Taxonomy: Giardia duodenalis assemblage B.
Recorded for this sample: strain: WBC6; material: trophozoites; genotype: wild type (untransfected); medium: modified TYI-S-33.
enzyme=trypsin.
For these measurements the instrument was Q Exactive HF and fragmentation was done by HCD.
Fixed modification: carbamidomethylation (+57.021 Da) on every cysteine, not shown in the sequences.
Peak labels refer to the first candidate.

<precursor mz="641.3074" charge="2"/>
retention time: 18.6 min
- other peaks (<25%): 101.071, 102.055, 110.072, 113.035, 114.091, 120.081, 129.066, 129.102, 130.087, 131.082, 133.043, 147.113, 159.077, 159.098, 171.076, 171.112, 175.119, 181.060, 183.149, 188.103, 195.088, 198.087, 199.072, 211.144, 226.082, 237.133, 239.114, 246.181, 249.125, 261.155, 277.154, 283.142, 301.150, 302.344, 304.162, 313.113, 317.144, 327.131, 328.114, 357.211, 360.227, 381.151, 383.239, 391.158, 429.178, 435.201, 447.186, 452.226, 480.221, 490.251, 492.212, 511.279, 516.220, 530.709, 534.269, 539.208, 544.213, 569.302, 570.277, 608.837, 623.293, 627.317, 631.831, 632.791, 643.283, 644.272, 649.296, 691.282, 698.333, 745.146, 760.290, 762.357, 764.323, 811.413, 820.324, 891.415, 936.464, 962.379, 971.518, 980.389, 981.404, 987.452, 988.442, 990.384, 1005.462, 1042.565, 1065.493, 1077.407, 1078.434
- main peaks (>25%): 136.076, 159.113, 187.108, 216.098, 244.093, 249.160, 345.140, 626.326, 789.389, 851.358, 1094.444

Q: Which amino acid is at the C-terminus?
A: That is lysine (K).

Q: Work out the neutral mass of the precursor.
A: It is 1280.600 Da, since (m/z − 1.00728) × 2 gives that value.

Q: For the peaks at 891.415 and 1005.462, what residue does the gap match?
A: The interval measures 114.047 and matches asparagine (N), residue mass 114.043.

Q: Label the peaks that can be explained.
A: 147.113 -> y1; 246.181 -> y2; 490.251 -> y4; 891.415 -> y7; 1005.462 -> y8; 277.154 -> b2; 129.102 -> y1-H2O; 130.087 -> y1-NH3; 357.211 -> y3-H2O; 987.452 -> y8-H2O; 988.442 -> y8-NH3; 249.160 -> a2; 632.791 -> parent-NH3++; 102.055 -> immonium E; 110.072 -> immonium H; 136.076 -> immonium Y

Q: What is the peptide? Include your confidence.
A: YLNTYHDEVK, 99%
Further peaks fit a co-eluting peptide: SVNESDDVMER, charge 2, m/z 640.77; its peaks: 175.119 -> y1; 187.108 -> b2; 301.150 -> b3; 304.162 -> y2; 435.201 -> y3; 534.269 -> y4; 649.296 -> y5; 764.323 -> y6; 851.358 -> y7; 1094.444 -> y9